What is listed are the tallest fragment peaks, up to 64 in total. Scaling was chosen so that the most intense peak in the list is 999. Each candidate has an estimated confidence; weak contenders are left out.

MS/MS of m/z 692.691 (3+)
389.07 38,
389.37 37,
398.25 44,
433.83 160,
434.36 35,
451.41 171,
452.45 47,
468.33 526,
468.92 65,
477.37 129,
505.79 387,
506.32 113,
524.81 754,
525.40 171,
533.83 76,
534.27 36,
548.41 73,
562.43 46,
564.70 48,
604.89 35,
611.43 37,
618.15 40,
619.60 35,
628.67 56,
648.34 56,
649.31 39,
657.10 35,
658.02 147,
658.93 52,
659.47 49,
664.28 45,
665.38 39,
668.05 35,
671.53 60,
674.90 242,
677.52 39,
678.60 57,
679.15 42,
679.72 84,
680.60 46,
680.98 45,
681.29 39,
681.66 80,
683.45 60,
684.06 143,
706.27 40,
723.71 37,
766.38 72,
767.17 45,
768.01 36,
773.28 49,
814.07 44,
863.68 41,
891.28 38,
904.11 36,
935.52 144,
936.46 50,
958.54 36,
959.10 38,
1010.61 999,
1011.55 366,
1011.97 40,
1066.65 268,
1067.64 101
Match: [TMTpro]-ELTM[Oxidation]ASLPFTFDVER
Conf.: very likely
Modified residues: a TMTpro tag on the N-terminus and oxidation on M4
Chemical formula: C87[13C]7H147N19[15N]2O29S
Explained intensity: 50%
Cleavages seen: 5 of 14
Protein match: 5'-3' exoribonuclease 2 (XRN2, Q9H0D6)
Residues: 316-330
Residues whose order the peaks leave open: L2-A5, P8-F9, T10-R15
Matched peaks:
389.07 38 (?),
389.37 37 (?),
398.25 44 (?),
433.83 160 (b5++),
434.36 35 (b1),
451.41 171 (?),
452.45 47 (?),
468.33 526 (?),
468.92 65 (?),
477.37 129 (b6++),
505.79 387 (y8++),
506.32 113 (?),
524.81 754 (b7-H2O++),
525.40 171 (?),
533.83 76 (?),
534.27 36 (?),
548.41 73 (?),
562.43 46 (y9++),
564.70 48 (?),
604.89 35 (?),
611.43 37 (?),
618.15 40 (?),
619.60 35 (?),
628.67 56 (?),
648.34 56 (?),
649.31 39 (?),
657.10 35 (?),
658.02 147 (?),
658.93 52 (?),
659.47 49 (?),
664.28 45 (?),
665.38 39 (?),
668.05 35 (?),
671.53 60 (?),
674.90 242 (?),
677.52 39 (?),
678.60 57 (?),
679.15 42 (?),
679.72 84 (?),
680.60 46 (?),
680.98 45 (?),
681.29 39 (?),
681.66 80 (?),
683.45 60 (?),
684.06 143 (?),
706.27 40 (?),
723.71 37 (?),
766.38 72 (y6),
767.17 45 (?),
768.01 36 (?),
773.28 49 (?),
814.07 44 (?),
863.68 41 (?),
891.28 38 (?),
904.11 36 (?),
935.52 144 (b6-H2O),
936.46 50 (b6-H2O iso1),
958.54 36 (?),
959.10 38 (?),
1010.61 999 (y8),
1011.55 366 (y8 iso1),
1011.97 40 (?),
1066.65 268 (b7),
1067.64 101 (b7 iso1)

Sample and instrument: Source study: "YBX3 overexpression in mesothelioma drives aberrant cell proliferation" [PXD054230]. Material from Homo sapiens was analysed. Sample details: material: cultured cells; extract: OOPS interface (RNA-bound proteins); mixed conditions: mesothelioma patient-derived cell lines 7T, 8T, 13T and healthy primary control cells. Digestion was done with trypsin. Peptides were fragmented with CID and the spectra were recorded on Orbitrap Fusion Lumos. Low-resolution MS/MS; allow 0.5 m/z on fragment masses.